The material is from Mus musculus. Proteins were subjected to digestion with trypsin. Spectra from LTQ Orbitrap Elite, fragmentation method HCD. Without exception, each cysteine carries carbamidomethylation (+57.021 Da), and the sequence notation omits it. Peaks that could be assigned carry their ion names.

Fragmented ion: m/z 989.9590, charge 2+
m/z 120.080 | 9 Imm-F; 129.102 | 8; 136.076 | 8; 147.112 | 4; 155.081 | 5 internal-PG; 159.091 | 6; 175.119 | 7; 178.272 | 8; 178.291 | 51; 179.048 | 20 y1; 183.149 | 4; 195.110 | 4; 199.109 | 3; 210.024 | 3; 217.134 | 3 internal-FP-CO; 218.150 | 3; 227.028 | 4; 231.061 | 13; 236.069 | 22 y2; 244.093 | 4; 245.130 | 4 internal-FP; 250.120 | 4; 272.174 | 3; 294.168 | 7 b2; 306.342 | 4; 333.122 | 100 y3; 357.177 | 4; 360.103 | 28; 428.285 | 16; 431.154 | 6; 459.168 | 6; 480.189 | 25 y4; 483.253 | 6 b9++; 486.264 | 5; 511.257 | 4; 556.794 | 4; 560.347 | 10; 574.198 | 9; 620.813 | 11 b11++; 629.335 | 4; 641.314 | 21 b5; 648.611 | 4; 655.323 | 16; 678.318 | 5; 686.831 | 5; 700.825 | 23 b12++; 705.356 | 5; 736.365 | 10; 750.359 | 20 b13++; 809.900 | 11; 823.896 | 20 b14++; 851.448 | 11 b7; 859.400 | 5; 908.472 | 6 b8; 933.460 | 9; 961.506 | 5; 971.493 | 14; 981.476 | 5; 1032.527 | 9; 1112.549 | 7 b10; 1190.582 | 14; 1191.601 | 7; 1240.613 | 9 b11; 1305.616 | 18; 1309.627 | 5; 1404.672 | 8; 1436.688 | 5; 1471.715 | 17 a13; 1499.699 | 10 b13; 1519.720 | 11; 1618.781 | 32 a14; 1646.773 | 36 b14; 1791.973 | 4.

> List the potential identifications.
HRFAEPIGGFQCVFPGC (99%)

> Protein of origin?
Protein phosphatase methylesterase 1 (Ppme1, Q8BVQ5), residues 370 to 386.

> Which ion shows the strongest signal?
The peak at m/z 333.122 is y3: the last 3 residues (PGC), charge 1+.

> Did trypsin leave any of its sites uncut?
n = 1; after R2.